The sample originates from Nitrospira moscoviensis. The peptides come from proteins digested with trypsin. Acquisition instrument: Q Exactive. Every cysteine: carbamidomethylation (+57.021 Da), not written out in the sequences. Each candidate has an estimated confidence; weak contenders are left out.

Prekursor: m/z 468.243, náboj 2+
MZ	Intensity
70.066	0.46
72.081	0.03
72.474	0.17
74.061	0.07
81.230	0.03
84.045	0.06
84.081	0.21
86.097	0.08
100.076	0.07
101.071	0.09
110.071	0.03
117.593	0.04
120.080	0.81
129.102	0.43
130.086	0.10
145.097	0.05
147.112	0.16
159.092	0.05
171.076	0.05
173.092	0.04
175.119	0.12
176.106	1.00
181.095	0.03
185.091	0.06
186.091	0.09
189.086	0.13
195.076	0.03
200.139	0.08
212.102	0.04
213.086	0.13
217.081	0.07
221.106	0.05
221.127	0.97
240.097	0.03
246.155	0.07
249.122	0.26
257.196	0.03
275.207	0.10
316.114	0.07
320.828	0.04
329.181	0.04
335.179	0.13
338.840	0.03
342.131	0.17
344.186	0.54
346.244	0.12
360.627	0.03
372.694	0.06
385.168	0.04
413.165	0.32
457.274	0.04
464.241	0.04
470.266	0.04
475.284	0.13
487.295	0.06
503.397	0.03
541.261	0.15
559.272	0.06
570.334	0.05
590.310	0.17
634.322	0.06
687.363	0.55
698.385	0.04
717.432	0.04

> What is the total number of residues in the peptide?
Its length is 8 residues.

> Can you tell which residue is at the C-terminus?
The residue is lysine (K).

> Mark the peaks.
147.112 is y1, 275.207 is y2, 346.244 is y3, 475.284 is y4, 590.310 is y5, 687.363 is y6, 344.186 is y6²⁺, 249.122 is b2, 129.102 is y1-H2O, 130.086 is y1-NH3, 257.196 is y2-H2O, 457.274 is y4-H2O, 335.179 is y6-H2O²⁺, 221.127 is a2, 185.091 is int. PD-CO, 200.139 is int. AK, 213.086 is int. PD, 316.114 is int. DEA, 329.181 is int. EAK, 413.165 is int. PDEA, 541.261 is int. PDEAK, 70.066 is imm P, 74.061 is imm T, 84.045 is imm E-H2O, 84.081 is imm K-NH3, 120.080 is imm F

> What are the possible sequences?
1. FTPDEAKK (prob. 99%)

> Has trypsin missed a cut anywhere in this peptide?
The chain stayed uncut after K7, which makes 1.

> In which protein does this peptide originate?
Cyanate hydratase (cynS, A0A0K2GAS4), residues 45 to 52.